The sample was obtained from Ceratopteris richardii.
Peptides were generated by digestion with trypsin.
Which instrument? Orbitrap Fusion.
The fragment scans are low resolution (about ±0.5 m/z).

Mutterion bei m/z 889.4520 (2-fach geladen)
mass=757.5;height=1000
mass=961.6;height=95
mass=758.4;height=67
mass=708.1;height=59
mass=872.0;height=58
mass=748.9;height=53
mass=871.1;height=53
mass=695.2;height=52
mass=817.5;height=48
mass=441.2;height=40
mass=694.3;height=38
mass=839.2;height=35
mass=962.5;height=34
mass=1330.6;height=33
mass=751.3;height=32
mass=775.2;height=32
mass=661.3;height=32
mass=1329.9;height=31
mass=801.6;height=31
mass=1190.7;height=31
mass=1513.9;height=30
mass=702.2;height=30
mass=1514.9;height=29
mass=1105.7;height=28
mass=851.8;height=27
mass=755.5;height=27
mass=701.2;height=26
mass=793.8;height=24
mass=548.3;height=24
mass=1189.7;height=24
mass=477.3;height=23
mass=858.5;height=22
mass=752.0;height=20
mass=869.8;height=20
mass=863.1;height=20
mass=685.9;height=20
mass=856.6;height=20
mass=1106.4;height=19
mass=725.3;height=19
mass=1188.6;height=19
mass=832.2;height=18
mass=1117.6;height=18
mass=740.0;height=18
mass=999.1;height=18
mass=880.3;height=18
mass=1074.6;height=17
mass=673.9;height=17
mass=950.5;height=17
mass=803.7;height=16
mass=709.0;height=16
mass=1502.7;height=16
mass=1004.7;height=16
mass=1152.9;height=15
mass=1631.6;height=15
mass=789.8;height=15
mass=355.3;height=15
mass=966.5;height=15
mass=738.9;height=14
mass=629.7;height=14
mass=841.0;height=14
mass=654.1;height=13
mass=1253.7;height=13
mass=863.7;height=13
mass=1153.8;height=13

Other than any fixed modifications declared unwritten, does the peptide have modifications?
No, none.

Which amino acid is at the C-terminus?
That is lysine (K).

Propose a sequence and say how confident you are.
* TYPNNDSVLLLADGSAK [99%]

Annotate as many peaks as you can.
- y5, 477.3
- y6, 548.3
- y7, 661.3
- y15 2+, 757.5
- b7-NH3, 775.2
- y16 2+, 839.2
- y15, 1513.9
- y15 M+1, 1514.9

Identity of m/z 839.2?
The m/z 839.2 peak is y16 2+, meaning the last 16 residues (YPNNDSVLLLADGSAK), charge 2+.

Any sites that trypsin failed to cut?
Count: 0.